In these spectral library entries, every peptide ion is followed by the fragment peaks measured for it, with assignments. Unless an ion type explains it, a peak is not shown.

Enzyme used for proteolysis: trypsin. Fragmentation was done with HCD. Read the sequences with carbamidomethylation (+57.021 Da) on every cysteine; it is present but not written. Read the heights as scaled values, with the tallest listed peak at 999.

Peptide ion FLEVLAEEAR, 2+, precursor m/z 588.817
120.081 463 imm. F
175.119 143 y1
233.165 669 a2
246.156 120 y2
261.160 389 b2
390.202 266 b3
504.241 139 y4
575.278 506 y5
688.362 660 y6
787.430 523 y7
916.473 999 y8
Match probability: 99%